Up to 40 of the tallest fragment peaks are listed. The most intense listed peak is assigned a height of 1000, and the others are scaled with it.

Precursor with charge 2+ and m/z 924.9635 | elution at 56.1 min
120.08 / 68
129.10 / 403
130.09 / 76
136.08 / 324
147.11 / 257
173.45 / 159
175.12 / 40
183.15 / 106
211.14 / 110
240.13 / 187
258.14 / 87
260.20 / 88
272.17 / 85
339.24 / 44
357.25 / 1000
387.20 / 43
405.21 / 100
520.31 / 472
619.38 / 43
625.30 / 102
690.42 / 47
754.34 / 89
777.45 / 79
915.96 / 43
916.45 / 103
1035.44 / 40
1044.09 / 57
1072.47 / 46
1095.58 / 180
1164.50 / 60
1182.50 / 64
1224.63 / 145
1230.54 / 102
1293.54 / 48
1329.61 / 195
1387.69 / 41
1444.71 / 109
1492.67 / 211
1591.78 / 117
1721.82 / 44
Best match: KEFGYEGNFSAVYPLK
ID confidence: high, 99%
PTMs: none
Elemental formula: C88H125N19O25
Theoretical neutral mass: 1847.9094 Da
Matched intensity: 89%
Bonds covered: 12 of 15
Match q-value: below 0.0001
Source protein: Arginine decarboxylase (speA, A0AA86AM01)
Location: 70-85
Species: Sulfurospirillum multivorans
Observed mass: 1847.912 Da
Stretches of unproven order: K1-E2, G7-F9
Peak annotations: 120.08 (imm(F)), 129.10 (y1-H2O), 130.09 (y1-NH3), 136.08 (imm(Y)), 147.11 (y1), 183.15 (PL-CO internal), 211.14 (PL internal), 240.13 (b2-H2O), 258.14 (b2), 260.20 (y2), 339.24 (y3-H2O), 357.25 (y3), 387.20 (b3-H2O), 405.21 (b3), 520.31 (y4), 619.38 (y5), 625.30 (b5), 690.42 (y6), 754.34 (b6), 777.45 (y7), 915.96 (p-H2O 2+), 916.45 (p-NH3 2+), 1072.47 (b9), 1095.58 (y10), 1224.63 (y11), 1230.54 (b11), 1329.61 (b12), 1387.69 (y12), 1444.71 (y13), 1492.67 (b13), 1591.78 (y14)

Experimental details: Species in the dataset: Sulfurospirillum multivorans and Sulfurospirillum cavolei NBRC 109482. Conditions of this sample: material: cells; extract: crude extract, short SDS gel cleanup. Cleaved with trypsin. Instrument = Orbitrap Fusion; fragmentation = HCD.